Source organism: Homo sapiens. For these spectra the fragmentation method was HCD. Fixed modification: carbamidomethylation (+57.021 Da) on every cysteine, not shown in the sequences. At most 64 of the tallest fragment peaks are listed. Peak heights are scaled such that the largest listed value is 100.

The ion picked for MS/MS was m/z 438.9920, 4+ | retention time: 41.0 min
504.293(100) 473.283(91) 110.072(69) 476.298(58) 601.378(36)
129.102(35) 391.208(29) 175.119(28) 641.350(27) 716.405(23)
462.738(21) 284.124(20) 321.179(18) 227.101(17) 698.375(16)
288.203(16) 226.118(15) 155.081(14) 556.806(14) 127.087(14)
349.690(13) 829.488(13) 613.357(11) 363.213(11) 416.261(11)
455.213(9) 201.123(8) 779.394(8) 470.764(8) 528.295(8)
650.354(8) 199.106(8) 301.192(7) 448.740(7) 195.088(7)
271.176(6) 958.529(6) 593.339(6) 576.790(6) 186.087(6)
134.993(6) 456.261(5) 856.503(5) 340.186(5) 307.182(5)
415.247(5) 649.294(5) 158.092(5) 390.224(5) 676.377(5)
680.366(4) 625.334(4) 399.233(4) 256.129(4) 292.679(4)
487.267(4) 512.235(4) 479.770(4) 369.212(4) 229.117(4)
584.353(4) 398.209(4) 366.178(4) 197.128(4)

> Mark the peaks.
175.119  y1 +R
288.203  y2 +L
416.261  y3 +Q
473.283  y4 +G
601.378  y5 +K
301.192  y5 2+
716.405  y6 +D
829.488  y7 +L
415.247  y7 2+
958.529  y8 +E
479.770  y8 2+
528.295  y9 2+ +P
556.806  y10 2+ +G
625.334  y11 2+ +H
391.208  b3 +RSF
504.293  b4 +L
641.350  b5 +H
321.179  b5 2+
698.375  b6 +G
349.690  b6 2+
462.738  b8 2+ +PE
576.790  b10 2+ +LD
158.092  y1-NH3
271.176  y2-NH3
399.233  y3-NH3
584.353  y5-NH3
292.679  y5-NH3 2+
470.764  y8-H2O 2+
487.267  b4-NH3
680.366  b6-H2O
363.213  a3
476.298  a4
613.357  a5
127.087  internal GP-CO
155.081  internal GP
186.087  internal GQ
195.088  internal HG
199.106  internal PE-CO
201.123  internal LD-CO
227.101  internal PE
229.117  internal LD
284.124  internal GPE
340.186  internal PEL
455.213  internal PELD
110.072  imm(H)

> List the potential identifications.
{"RSFLHGPELDKGQLR": "firm"}

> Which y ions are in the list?
y1, y2, y3, y4, y5, y6, y7, y8, y9, y10 and y11.

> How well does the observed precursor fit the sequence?
Theory gives m/z 438.9931; the error is then -2.4 ppm.

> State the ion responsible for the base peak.
m/z 504.293 is identified as b4, representing the first 4 residues (RSFL), charge 1+.

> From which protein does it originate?
CD70 antigen (CD70, P32970), residues 83 to 97.